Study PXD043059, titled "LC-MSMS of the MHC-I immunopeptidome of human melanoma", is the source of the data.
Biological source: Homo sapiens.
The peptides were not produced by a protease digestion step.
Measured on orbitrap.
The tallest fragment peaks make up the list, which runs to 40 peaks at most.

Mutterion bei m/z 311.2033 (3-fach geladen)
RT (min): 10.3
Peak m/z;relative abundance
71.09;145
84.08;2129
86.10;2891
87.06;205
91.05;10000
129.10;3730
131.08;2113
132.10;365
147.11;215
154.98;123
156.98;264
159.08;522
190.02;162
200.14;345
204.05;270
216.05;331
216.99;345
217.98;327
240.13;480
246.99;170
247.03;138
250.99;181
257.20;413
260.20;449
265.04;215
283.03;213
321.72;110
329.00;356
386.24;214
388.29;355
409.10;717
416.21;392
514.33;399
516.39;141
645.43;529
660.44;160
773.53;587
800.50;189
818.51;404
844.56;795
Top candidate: SAKEKKKL
Confidence: 0.99
Other contenders: none
Mods: none
Elemental formula: C41H78N12O12
Precursor error: +2.0 ppm
Intensity explained: 38%
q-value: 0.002
Protein match: DEP domain-containing protein 7 (DEPDC7, Q96QD5)
Protein positions: 486-493
Protein's organism: Homo sapiens
Measured neutral mass: 930.588 Da
Order not shown by the fragments: none
Fragment annotation: imm(K-NH3) 84.08, imm(L/I) 86.10, a2 131.08, y1 132.10, b2 159.08, y2 260.20, internal KEK 386.24, y3 388.29, b4 416.21, internal KEKK 514.33, y4 516.39, y5 645.43, y6 773.53, b7 800.50, y7 844.56